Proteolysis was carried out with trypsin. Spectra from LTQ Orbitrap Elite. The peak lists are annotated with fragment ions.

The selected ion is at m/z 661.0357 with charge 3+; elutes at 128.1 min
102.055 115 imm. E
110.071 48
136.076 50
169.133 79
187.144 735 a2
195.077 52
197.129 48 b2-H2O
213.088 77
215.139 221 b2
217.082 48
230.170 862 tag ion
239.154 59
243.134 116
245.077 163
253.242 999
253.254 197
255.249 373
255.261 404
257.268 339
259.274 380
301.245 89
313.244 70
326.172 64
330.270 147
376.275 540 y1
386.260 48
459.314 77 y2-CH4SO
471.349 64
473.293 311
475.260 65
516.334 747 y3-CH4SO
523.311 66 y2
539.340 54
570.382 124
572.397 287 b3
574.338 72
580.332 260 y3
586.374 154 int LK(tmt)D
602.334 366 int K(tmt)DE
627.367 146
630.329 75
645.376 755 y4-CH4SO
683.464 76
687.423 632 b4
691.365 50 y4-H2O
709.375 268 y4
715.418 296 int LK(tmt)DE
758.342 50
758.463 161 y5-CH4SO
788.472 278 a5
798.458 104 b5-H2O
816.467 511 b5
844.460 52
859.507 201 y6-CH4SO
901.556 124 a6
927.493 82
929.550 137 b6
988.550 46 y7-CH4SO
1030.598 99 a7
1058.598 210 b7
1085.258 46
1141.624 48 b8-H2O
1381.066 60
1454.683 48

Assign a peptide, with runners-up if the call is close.
TLK(tmt)DELETIEGM(ox)K(tmt)
Probability correct: 0.99

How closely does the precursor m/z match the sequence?
Theoretical m/z 661.0358; mass error -0.1 ppm.

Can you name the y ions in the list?
y1, y2, y3 and y4.

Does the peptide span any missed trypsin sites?
Count: 1. Location: after K3.